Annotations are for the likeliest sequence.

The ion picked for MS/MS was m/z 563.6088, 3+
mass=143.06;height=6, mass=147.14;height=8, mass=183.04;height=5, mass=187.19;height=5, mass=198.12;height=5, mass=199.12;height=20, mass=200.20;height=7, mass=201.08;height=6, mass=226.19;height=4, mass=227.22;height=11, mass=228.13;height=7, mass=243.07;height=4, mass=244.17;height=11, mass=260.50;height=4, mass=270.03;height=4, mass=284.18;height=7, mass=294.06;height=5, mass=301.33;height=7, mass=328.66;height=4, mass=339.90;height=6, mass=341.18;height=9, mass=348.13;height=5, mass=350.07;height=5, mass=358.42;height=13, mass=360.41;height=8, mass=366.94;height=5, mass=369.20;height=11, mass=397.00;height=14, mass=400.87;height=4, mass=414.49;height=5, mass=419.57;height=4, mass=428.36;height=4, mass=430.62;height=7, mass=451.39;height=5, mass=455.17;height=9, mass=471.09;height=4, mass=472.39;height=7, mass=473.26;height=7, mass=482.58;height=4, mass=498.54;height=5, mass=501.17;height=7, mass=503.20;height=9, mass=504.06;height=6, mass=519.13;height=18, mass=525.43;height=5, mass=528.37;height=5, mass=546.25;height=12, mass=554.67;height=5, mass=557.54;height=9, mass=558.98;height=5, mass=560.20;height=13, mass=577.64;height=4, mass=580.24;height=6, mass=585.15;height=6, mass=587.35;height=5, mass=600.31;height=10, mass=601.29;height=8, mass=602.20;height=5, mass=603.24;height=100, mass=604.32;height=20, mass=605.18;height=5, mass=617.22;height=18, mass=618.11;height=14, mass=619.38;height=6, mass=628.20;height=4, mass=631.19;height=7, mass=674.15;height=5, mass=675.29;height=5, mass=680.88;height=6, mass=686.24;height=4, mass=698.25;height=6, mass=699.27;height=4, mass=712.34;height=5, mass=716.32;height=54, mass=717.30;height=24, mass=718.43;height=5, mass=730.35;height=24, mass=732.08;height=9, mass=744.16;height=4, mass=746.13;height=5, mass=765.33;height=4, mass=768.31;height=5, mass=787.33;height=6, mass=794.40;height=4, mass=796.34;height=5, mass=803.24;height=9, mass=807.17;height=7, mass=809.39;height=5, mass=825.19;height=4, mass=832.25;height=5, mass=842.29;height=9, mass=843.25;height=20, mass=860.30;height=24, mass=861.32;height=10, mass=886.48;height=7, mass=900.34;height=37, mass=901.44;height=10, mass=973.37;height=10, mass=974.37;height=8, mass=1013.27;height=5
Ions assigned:
y1 +K 147.14
y2 +P 244.17
y5 +GMN 546.25
y6 +G 603.24
y7 +L 716.32
y9 +GI 886.48
y17 2+ 787.33
b5 519.13
b9 803.24
b10 +G 860.30
b11 +I 973.37
y3-NH3 341.18
b5-H2O 501.17
b10-H2O 842.29
b10-NH3 843.25
precursor-H2O 3+ 557.54
y6 isotope 604.32
y7 isotope 717.30
b10 isotope 861.32
b11 isotope 974.37
Sequence: DANM[Oxidation]AVGGAGILGGMNPK (confident, 99%)
Mods: oxidation on M4; Elemental formula: C69H117N21O24S2; Mass error: +1.4 ppm; Matched intensity: 40%; Cleavages seen: 9 of 17; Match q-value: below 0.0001; Species: Filifactor alocis; Observed mass: 1687.805 Da

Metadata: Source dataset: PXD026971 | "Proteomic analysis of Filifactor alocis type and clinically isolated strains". Sample organism: Filifactor alocis. Experimental condition: material: cells; medium: fastidious anaerobe agar; time: 3 days; extract: tryptic digest (PreOmics iST). enzyme=trypsin. The mass spectrometer used was Orbitrap Fusion, with HCD as the fragmentation method. Fragments were measured at unit resolution, so match them within 0.5 m/z.